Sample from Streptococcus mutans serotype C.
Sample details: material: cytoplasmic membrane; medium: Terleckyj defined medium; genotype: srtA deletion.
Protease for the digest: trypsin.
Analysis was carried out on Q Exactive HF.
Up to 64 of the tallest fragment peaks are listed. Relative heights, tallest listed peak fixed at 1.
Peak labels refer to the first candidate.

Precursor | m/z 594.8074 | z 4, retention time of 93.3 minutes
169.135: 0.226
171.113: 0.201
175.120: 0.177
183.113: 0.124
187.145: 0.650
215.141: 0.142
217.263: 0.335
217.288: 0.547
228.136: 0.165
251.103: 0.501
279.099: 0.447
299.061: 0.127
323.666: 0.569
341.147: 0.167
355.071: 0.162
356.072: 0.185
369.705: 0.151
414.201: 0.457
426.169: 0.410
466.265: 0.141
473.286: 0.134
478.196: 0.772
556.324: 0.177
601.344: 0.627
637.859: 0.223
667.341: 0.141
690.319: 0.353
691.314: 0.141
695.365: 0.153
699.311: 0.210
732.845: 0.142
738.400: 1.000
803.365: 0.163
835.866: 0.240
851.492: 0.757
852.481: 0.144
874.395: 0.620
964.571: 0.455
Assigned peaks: y1 = 175.12 | internal-NI = 228.14 | internal-DY-CO = 251.10 | internal-DY = 279.10 | y6++ = 369.71 | b4-CH4SO = 414.20 | internal-DYF = 426.17 | y4 = 473.29 | b4 = 478.20 | y9++ = 556.32 | y5 = 601.34 | y10++ = 637.86 | y11++ = 695.37 | y6 = 738.40 | b7 = 803.37 | y7 = 851.49 | b8 = 874.40 | y8 = 964.57
Possible sequences:
1. KSDM(+15.99)PVEAIDYFLLHQANIR	99%
Mods: oxidation on M4 | Chemical formula: C106H166N28O32S | Error: +2.6 ppm | Protein match: Beta-ketoacyl-[acyl-carrier-protein] synthase III (fabH, Q8DSN2) | Location: 236-255 | Species: Streptococcus mutans | Measured neutral mass: 2375.200 Da | Residues whose order the peaks leave open: K1-M4, P5-E7, A17-I19